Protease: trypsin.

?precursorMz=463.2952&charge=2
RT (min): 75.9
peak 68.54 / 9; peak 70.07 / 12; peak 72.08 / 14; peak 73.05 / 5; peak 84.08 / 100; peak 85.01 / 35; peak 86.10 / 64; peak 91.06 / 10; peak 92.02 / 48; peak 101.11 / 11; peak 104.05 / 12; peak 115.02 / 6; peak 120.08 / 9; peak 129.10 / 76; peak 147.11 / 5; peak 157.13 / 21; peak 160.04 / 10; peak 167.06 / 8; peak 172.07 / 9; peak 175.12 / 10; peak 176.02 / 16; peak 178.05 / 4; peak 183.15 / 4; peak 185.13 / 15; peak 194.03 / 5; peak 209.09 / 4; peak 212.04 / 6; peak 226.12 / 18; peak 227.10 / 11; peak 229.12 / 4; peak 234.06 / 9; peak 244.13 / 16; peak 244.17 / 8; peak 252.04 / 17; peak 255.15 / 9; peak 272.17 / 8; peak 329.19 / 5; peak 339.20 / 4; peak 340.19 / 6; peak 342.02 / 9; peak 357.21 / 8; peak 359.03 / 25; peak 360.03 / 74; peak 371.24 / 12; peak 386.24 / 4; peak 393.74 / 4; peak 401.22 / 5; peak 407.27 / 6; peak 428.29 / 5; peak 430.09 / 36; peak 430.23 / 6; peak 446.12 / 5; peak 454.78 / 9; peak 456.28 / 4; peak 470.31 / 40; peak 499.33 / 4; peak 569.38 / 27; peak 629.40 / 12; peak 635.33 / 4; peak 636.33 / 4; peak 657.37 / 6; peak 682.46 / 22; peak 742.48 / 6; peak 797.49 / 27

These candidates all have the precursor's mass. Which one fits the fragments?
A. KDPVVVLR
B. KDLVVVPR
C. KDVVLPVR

Answer B: KDLVVVPR. Number of matched b and y ions: 4 for A, 10 for B and 5 for C.

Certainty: 0.99
Fragment matches:
  70.07 immonium P
  72.08 immonium V
  84.08 immonium K-NH3
  86.10 immonium L/I
  101.11 a1
  175.12 y1
  226.12 b2-H2O
  227.10 b2-NH3
  244.13 b2
  255.15 y2-NH3
  272.17 y2
  339.20 b3-H2O
  340.19 b3-NH3
  357.21 b3
  371.24 y3
  428.29 a4
  454.78 prec-NH3 2+
  456.28 b4
  470.31 y4
  569.38 y5
  682.46 y6
  797.49 y7